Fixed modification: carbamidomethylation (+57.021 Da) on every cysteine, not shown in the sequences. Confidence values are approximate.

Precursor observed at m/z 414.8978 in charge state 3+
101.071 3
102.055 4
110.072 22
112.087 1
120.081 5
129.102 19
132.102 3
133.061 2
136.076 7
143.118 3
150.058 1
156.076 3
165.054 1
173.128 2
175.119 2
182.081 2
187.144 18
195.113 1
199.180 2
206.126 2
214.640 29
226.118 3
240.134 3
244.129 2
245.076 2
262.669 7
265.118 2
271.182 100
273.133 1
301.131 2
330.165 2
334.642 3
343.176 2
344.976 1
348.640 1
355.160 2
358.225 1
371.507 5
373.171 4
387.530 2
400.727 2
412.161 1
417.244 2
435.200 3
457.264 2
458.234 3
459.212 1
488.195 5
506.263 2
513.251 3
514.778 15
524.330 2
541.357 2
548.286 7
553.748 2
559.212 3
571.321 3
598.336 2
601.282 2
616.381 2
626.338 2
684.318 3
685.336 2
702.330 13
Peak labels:
132.102	y1 +L
541.357	y4 +PRR
271.182	y4^2+
457.264	y7^2+ +EKD
514.778	y8^2+ +D
571.321	y9^2+ +L
330.165	b3 +TLD
459.212	b4 +E
702.330	b6 +KD
524.330	y4-NH3
262.669	y4-NH3^2+
506.263	y8-NH3^2+
684.318	b6-H2O
187.144	a2
244.129	internal KD
245.076	internal DE
355.160	internal DEK-H2O
373.171	internal DEK
488.195	internal DEKD
102.055	immonium E
112.087	immonium R-NH3
Interpretation: TLDEKDPRRL
Match probability: 99%
Elemental formula: C52H91N17O18
Calculated monoisotopic mass: 1241.6728 Da
Error: -1.0 ppm
Matched intensity: 54%
Cleavages seen: 6 of 9
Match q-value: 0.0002
Source protein: Small ribosomal subunit protein uS4 (RPS9, P46781)
Protein's organism: Homo sapiens
Stretches of unproven order: K5-D6, P7-R9

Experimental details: Sampled organism(s): Homo sapiens. The sample: material: prefrontal cortex, sarkosyl-insoluble filament extract; clinical group: FTLD-TDP type C; extract: sarkosyl-insoluble, chymotrypsin digest; fraction: 1. enzyme=chymotrypsin. Spectra were acquired by HCD fragmentation; the instrument was Q Exactive Plus.